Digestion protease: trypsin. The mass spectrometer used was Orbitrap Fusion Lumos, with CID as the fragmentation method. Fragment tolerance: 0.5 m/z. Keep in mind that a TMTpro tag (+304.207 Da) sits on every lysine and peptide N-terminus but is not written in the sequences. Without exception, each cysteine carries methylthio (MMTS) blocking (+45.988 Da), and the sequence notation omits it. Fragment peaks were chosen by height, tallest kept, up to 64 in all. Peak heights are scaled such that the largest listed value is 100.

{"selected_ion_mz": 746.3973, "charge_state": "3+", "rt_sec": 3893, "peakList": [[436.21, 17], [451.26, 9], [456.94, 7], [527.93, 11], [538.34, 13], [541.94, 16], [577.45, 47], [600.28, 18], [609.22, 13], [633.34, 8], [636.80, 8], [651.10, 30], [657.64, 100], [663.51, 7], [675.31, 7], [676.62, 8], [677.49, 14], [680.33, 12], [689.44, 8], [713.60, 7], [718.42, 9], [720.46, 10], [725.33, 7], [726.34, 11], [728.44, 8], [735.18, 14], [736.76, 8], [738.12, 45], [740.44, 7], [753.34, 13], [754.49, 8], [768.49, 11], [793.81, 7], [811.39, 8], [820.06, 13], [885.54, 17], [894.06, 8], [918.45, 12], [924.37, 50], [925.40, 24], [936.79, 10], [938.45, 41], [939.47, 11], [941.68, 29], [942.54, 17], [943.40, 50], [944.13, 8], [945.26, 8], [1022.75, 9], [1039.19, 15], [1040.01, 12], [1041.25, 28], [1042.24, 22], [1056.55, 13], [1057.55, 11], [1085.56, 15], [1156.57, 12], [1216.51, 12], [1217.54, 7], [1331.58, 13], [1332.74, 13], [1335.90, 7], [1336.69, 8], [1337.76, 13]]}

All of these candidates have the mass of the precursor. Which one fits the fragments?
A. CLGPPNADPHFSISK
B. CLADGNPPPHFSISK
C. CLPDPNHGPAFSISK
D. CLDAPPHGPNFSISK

Candidate B. Compare the matched b and y ions: 9 for A, 14 for B, 8 for C and 10 for D.

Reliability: confident, 99%
Fragment matches:
- 451.26: y1
- 538.34: y2
- 609.22: y8 2+
- 633.34: y3-H2O
- 657.64: y9 2+
- 720.46: y4-H2O
- 725.33: a4
- 740.44: parent-H2O 3+
- 753.34: b4
- 754.49: b4 iso1
- 793.81: b12 2+
- 885.54: y5
- 894.06: b14 2+
- 924.37: b6
- 925.40: b6 iso1
- 1216.51: y8
- 1217.54: y8 iso1